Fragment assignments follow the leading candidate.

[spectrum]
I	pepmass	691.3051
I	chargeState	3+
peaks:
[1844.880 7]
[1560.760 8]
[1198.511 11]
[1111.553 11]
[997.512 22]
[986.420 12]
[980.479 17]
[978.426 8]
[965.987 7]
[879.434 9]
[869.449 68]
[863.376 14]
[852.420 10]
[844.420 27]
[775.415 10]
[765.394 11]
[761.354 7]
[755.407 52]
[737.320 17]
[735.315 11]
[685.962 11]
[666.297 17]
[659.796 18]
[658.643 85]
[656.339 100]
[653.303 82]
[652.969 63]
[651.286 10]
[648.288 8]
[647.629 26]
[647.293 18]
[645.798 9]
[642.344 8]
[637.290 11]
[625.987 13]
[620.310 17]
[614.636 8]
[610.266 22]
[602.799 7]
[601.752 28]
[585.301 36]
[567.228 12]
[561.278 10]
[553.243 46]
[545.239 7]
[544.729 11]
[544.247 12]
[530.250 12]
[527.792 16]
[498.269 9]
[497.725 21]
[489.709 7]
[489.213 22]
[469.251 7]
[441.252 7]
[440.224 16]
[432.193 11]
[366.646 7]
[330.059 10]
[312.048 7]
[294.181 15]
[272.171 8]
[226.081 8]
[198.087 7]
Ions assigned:
* 294.181 = y2
* 441.252 = y3
* 498.269 = y4
* 585.301 = y5
* 656.339 = y6
* 755.407 = y7
* 869.449 = y8
* 997.512 = y9
* 1111.553 = y10
* 620.310 = y11++
* 567.228 = b4
* 666.297 = b5
* 852.420 = y8-NH3
* 980.479 = y9-NH3
* 469.251 = b4-H3PO4
* 648.288 = b5-H2O
* 735.315 = b6-H3PO4
* 863.376 = b7-H3PO4
* 432.193 = b7-H3PO4++
* 489.213 = b8-H3PO4++
* 553.243 = b9-H3PO4++
* 610.266 = b10-H3PO4++
* 659.796 = b11-H3PO4++
* 658.643 = precursor-H3PO4+++
* 489.709 = b8-H3PO4++ isotope
Peptide candidates:
#1 KRS[+79.9663]DVS[+79.9663]QNQNVASGFFK (confidence 99%)
Chemical formula: C82H132N26O33P2
Theoretical neutral mass: 2070.8925 Da
Mass error: +0.5 ppm
Intensity explained: 53%
Order not shown by the fragments: K1-D4, F16-K17

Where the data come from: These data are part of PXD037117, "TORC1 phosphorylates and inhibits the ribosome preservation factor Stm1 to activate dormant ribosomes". Species listed for the study: Saccharomyces cerevisiae and Homo sapiens. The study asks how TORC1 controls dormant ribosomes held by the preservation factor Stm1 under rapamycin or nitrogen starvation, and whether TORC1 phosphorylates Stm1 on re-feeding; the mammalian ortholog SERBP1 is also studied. The sample: extract: phosphopeptides (Fe(III)-IMAC enrichment). The peptides were measured on Orbitrap Fusion Lumos.